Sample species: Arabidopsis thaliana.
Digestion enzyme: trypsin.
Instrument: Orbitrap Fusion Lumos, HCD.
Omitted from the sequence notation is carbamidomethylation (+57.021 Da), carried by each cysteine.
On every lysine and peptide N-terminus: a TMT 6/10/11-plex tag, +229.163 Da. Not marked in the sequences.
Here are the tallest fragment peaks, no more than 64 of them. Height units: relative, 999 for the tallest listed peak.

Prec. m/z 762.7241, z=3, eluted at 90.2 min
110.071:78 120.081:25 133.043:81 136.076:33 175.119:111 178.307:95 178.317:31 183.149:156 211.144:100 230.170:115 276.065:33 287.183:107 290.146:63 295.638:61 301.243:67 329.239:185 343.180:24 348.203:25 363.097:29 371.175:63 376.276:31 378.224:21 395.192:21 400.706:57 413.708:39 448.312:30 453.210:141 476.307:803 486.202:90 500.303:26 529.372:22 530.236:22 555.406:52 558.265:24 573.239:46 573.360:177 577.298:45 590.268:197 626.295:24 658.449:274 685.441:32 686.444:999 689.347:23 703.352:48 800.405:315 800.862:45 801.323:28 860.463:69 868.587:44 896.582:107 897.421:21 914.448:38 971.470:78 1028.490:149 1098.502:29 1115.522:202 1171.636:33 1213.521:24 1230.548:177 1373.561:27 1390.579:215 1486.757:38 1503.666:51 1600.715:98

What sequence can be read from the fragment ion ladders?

The precursor sits at m/z 762.7241 with charge 3+, so the neutral mass is 2285.150 Da.

y series, reading in from the C-terminus, initial value water plus a proton (19.018):
y1 175.119: +156.101 = R
y2 290.146: +115.027 = D
y3 453.210: +163.064 = Y
y4 590.268: +137.058 = H
y5 703.352: +113.084 = L/I
y6 800.405: +97.053 = P
y7 914.448: +114.043 = N
y8 971.470: +57.022 = G
y9 1028.490: +57.020 = G
y10 1115.522: +87.032 = S
y11 1230.548: +115.026 = D
y12 1390.579: +160.031 = C(+57.02)
y13 1503.666: +113.087 = L/I
y14 1600.715: +97.049 = P
What is left from the last y ion to MH+: 685.44 = residues not identified by this step

b ladder (N-terminus first), start = proton (1.007):
b1 329.239: +328.232 = V with the terminal +229.16
b2 476.307: +147.068 = F
b3 573.360: +97.053 = P
b4 686.444: +113.084 = L/I
b6 896.582: +210.138 = tentatively L/I + P, order unknown
b8 1171.636: +275.054 = tentatively C(+57.02) + D, order unknown
b(n) 1486.757: +315.121 = tentatively E + W, order unknown

VFPIPLCDSGGNPLHYDR matches; calculated mass 2285.147 Da. The ladders do not distinguish L from I.

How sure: 99%
Identified fragments:
m/z 686.444: b4
m/z 476.307: b2
m/z 800.405: y6
m/z 658.449: a4
m/z 1390.579: y12
m/z 1115.522: y10
m/z 590.268: y4
m/z 329.239: b1
m/z 1230.548: y11
m/z 573.360: b3
m/z 183.149: PI-CO internal
m/z 1028.490: y9
m/z 453.210: y3
m/z 230.170: intact tag
m/z 175.119: y1
m/z 896.582: b6
m/z 211.144: PI internal
m/z 1600.715: y14
m/z 486.202: PLCD internal
m/z 133.043: C(cam) immonium
m/z 110.071: H immonium
m/z 971.470: y8
m/z 301.243: a1
m/z 290.146: y2
m/z 371.175: PLC internal
m/z 295.638: y4++
m/z 400.706: y6++
m/z 1503.666: y13
m/z 703.352: y5
m/z 573.239: y4-NH3
m/z 800.862: y14++
m/z 868.587: a6
m/z 1486.757: b12
m/z 914.448: y7
m/z 136.076: Y immonium
m/z 1171.636: b8
m/z 276.065: CD internal
m/z 448.312: a2
m/z 363.097: CDS internal
m/z 1098.502: y10-NH3
m/z 1373.561: y12-NH3
m/z 120.081: F immonium
m/z 348.203: PLH internal
m/z 626.295: PLHYD internal
m/z 1213.521: y11-NH3
m/z 558.265: y10++
m/z 897.421: y7-NH3